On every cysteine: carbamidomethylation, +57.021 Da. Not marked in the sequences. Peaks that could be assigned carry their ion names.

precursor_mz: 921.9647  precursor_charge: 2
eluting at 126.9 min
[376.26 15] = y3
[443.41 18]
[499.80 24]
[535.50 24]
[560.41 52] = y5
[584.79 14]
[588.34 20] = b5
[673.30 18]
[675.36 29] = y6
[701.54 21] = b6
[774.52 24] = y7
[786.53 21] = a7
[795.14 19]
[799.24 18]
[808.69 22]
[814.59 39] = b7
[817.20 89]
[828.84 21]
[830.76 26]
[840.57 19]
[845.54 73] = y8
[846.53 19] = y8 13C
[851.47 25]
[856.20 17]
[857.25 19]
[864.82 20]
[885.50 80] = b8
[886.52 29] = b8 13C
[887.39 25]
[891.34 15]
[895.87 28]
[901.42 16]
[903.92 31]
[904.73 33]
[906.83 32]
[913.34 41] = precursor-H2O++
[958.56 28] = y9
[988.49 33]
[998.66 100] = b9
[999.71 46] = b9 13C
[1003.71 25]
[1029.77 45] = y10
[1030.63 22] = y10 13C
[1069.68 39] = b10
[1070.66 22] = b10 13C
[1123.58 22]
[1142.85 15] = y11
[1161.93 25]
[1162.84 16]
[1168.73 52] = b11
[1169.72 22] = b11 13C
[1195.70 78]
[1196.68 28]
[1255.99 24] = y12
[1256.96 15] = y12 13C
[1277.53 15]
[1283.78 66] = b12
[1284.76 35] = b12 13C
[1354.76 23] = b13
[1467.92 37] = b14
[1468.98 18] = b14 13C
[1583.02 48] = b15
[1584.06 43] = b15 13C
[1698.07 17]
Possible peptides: {"M[Oxidation]NSQE[Dehydrated]LLAIAVDAIDNK": 0.45, "M[Oxidation]NS[Dehydrated]QELLAIAVDAIDNK": 0.45}
Source protein: Ribosomal silencing factor RsfS (rsfS, A0A0H3K8T6)
Position in protein: 1-17
Measured neutral mass: 1841.915 Da

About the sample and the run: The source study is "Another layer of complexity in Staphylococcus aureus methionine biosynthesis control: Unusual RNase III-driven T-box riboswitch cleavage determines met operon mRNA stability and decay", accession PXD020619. This one is from Staphylococcus aureus subsp. aureus str. Newman. Sample details: strain: Newman; material: cells; medium: chemically defined medium without methionine; treatment: methionine addition after methionine deprivation; dose: 10 mM methionine; time: 60 min after methionine addition; method: Orbitrap Elite, label-free. Peptides were generated by digestion with trypsin. How were the ions fragmented? By CID. Low-resolution MS/MS; allow 0.5 m/z on fragment masses.